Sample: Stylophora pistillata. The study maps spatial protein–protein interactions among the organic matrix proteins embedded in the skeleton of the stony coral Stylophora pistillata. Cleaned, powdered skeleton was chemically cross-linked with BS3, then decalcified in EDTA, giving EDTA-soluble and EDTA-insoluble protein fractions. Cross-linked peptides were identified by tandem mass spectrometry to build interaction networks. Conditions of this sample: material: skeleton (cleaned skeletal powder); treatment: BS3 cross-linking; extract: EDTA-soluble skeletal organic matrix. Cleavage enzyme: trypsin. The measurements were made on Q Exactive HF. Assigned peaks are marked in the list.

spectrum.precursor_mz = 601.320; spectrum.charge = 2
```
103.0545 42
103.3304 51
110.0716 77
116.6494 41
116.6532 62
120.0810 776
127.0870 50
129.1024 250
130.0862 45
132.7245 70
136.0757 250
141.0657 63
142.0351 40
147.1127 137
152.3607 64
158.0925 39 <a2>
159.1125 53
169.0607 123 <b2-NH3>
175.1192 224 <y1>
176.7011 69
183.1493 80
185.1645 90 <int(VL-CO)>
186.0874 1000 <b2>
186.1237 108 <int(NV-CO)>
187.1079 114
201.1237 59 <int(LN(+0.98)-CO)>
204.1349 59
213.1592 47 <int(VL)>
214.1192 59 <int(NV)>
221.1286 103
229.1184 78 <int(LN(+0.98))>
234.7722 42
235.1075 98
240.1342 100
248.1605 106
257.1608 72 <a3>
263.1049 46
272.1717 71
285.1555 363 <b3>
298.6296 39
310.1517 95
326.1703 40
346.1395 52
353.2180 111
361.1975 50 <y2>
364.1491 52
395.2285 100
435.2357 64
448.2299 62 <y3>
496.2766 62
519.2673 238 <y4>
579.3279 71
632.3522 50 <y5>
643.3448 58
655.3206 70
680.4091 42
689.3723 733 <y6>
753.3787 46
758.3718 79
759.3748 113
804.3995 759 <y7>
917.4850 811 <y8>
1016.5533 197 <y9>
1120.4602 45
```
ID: ANVLN(+0.98)GIASWR
Confidence: confident, 99%
Mods: deamidation on N5
Theoretical neutral mass: 1200.6251 Da
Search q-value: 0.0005
Species: Stylophora pistillata
Observed mass: 1200.625 Da
Order not shown by the fragments: A1-N2